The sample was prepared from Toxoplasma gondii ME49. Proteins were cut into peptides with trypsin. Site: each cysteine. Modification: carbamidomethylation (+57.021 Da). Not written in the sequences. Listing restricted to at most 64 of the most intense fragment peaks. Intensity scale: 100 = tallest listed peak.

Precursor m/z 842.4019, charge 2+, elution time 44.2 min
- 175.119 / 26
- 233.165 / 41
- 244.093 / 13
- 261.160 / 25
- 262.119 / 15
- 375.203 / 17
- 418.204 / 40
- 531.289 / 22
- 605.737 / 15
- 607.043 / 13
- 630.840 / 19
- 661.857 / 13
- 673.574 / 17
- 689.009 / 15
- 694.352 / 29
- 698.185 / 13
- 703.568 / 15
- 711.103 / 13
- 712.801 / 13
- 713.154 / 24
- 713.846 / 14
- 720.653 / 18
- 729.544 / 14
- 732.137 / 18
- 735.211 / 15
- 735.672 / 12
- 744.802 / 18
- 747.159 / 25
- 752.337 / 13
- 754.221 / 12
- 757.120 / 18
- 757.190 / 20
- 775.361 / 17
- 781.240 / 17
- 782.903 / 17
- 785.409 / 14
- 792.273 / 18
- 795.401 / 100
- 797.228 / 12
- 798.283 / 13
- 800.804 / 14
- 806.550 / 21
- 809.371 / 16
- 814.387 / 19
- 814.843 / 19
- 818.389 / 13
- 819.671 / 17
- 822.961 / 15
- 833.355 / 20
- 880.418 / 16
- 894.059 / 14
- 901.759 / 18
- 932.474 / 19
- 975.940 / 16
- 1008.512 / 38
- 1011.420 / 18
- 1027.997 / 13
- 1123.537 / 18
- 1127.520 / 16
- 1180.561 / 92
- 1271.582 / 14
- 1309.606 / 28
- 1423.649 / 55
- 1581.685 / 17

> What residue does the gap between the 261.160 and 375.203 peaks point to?
Taking the difference yields 114.043, in agreement with asparagine (N), residue mass 114.043.

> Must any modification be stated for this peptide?
No, nothing to report.

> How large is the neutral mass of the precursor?
M = (m/z − 1.00728) × 2 = 1682.789 Da.

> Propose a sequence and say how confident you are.
  IFNEGDNVTYINER	0.99

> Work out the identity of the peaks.
175.12: y_1
233.17: a_2
261.16: b_2
375.20: b_3
418.20: y_3
531.29: y_4
694.35: y_5
795.40: y_6
1008.51: y_8
1123.54: y_9
1180.56: y_10
1309.61: y_11
1423.65: y_12